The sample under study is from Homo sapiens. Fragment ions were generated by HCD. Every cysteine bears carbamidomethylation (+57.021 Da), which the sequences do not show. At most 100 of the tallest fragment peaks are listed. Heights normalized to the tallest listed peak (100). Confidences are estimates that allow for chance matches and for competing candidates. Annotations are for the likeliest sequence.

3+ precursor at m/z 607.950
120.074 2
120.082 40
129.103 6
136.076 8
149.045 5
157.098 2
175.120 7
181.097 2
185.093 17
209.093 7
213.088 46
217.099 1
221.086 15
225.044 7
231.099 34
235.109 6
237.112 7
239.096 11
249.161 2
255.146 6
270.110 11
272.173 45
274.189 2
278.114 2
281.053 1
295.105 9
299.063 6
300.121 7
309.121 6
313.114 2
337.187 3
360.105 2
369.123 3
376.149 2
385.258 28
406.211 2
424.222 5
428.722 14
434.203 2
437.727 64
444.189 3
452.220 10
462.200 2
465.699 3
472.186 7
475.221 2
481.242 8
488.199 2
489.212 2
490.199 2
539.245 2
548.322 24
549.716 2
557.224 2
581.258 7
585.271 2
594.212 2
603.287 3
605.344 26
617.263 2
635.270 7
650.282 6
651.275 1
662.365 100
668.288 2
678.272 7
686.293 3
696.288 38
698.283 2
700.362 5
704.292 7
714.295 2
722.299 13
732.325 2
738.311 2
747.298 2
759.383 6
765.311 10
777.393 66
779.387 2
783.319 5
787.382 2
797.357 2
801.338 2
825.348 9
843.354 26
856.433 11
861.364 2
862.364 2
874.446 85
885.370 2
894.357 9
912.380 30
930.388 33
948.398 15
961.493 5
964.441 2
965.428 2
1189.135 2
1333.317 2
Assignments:
- y1 +R, 175.12
- y2 +P, 272.17
- y3 +I, 385.26
- y4 +Y, 548.32
- y5 +G, 605.34
- y6 +G, 662.37
- y7 +D, 777.39
- y8 +P, 874.45
- y8++, 437.73
- y9++ +S, 481.24
- b6, 714.30
- b7 +F, 861.36
- b8 +S, 948.40
- y2-NH3, 255.15
- y7-H2O, 759.38
- y8-H2O, 856.43
- y8-H2O++, 428.72
- y11-H2O++, 603.29
- b2-H2O, 209.09
- b3-H2O, 337.19
- b4-H2O, 452.22
- b5-H2O, 581.26
- b6-H2O, 696.29
- b7-H2O, 843.35
- b8-H2O, 930.39
- b8-H2O++, 465.70
- SP-CO internal, 157.10
- SP internal, 185.09
- PD internal, 213.09
- FS-H2O internal, 217.10
- FS internal, 235.11
- PDG internal, 270.11
- GGY internal, 278.11
- SPD internal, 300.12
- DED internal, 360.11
- KDED internal, 488.20
- PDGGY internal, 490.20
- PKDEDF internal, 732.33
- F immonium, 120.08
- Y immonium, 136.08
- b7 iso1, 862.36
Proposed peptide: EPKDEDFSPDGGYIPR (near certain, 99%)
Formula: C80H116N20O29
Theoretical neutral mass: 1820.8217 Da
Intensity explained: 72%
Protein: Thioredoxin domain-containing protein 12 (TXNDC12, O95881)
Precursor neutral mass: 1820.828 Da
Residues the ladder does not order: E1-D6